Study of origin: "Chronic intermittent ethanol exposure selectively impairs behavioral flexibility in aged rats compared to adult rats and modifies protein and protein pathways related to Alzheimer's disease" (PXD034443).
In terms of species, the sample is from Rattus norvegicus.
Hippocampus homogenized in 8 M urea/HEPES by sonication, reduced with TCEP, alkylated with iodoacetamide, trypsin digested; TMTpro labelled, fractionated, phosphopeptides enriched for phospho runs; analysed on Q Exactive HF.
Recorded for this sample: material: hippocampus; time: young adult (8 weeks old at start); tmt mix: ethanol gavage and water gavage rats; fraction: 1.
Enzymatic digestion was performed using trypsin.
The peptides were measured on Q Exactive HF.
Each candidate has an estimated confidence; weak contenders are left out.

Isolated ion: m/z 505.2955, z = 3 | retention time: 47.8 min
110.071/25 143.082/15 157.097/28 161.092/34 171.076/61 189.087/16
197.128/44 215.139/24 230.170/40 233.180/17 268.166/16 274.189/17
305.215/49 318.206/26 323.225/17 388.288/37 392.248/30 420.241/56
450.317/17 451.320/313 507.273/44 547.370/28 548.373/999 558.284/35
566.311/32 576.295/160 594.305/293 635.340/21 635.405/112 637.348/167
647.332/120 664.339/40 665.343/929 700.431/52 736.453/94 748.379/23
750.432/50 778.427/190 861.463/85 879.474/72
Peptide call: (+304.21)-N(+0.98)SSAITSPK(+304.21), confident, 99%
Modifications: a TMTpro tag on the N-terminus, deamidation on N1 and a TMTpro tag on K9; Molecular formula: C53[13C]14H114N12[15N]4O22; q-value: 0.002; Source protein: Calcium/calmodulin-dependent protein kinase type II subunit beta (Camk2b, P08413); Residues: 361-369
Ion assignments:
ion	m/z
y1	451.32
y2	548.37
y3	635.41
y3++	318.21
y4	736.45
b1	420.24
b2	507.27
b3	594.31
b4	665.34
b5	778.43
b6	879.47
b3-H2O	576.30
b4-H2O	647.33
b6-H2O	861.46
a1	392.25
a3	566.31
a4	637.35
a5	750.43
TS-CO internal	161.09
TS-H2O internal	171.08
TS internal	189.09
IT-H2O internal	197.13
IT internal	215.14
cleaved tag	305.22